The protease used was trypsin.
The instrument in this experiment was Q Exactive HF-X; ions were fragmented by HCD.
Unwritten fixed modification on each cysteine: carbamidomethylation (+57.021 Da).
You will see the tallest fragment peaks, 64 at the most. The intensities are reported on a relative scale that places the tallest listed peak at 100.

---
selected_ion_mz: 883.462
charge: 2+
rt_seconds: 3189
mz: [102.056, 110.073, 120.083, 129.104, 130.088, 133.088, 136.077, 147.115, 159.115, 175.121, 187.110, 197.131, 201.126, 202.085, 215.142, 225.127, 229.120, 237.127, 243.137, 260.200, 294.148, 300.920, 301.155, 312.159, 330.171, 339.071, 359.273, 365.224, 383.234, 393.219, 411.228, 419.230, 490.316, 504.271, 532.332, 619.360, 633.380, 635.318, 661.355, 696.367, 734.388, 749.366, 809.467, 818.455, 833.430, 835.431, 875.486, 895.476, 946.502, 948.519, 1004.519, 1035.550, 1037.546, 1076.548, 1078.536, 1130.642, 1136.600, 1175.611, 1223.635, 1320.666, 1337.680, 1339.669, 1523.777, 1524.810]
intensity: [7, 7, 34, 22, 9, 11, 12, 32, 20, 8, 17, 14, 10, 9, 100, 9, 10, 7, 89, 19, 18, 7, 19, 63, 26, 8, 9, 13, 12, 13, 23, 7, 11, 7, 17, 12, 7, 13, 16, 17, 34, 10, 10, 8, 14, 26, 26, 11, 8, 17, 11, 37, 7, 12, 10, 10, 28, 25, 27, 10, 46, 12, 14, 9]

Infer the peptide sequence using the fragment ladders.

The 2+ precursor at m/z 883.462 corresponds to a neutral mass of 1764.909 Da.

y ions read from the C-terminal end; the starting point is water plus a proton (19.018):
y1 147.115: +128.097 = K
y2 260.200: +113.085 = L/I
y3 359.273: +99.073 = V
y4 490.316: +131.043 = M
y5 619.360: +129.044 = E
y6 734.388: +115.028 = D
y7 835.431: +101.043 = T
y8 948.519: +113.088 = L/I
y9 1035.550: +87.031 = S
y10 1136.600: +101.050 = T
y11 1223.635: +87.035 = S
y12 1337.680: +114.045 = N
y(n) 1523.777: +186.097 = a gap, perhaps W, or S + V
What remains between the final y ion and the whole peptide (MH+)? 242.14 = a gap, perhaps E + L/I, or K + N

b series, reading in from the N-terminus, initial value a proton (1.007):
b2 243.137: +242.130 = a gap, perhaps E + L/I, or K + N
b3 330.171: +87.034 = S

Joining the ladders at b 330.171 and y 1337.680: 99.07 = V

What the steps support is [242.130]SVNSTSLTDEMVLK; they leave the rest open. L = Leu or Ile.

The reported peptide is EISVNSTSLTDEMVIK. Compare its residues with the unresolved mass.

242.130 Da is EI, whose residues add up to 242.127.
Total: 1764.882 Da calculated, 1764.909 Da from the precursor.

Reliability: 0.99
Interpreted peaks:
| m/z | ion |
|---|---|
| 102.056 | a1 |
| 129.104 | y1-H2O |
| 130.088 | y1-NH3 |
| 147.115 | y1 |
| 159.115 | int(SV-CO) |
| 187.110 | int(SV) |
| 201.126 | int(IS) |
| 202.085 | int(NS) |
| 215.142 | a2 |
| 225.127 | b2-H2O |
| 243.137 | b2 |
| 260.200 | y2 |
| 301.155 | int(SVN) |
| 312.159 | b3-H2O |
| 330.171 | b3 |
| 359.273 | y3 |
| 411.228 | b4-H2O |
| 490.316 | y4 |
| 619.360 | y5 |
| 734.388 | y6 |
| 835.431 | y7 |
| 948.519 | y8 |
| 1035.550 | y9 |
| 1136.600 | y10 |
| 1223.635 | y11 |
| 1320.666 | y12-NH3 |
| 1337.680 | y12 |
| 1523.777 | y14 |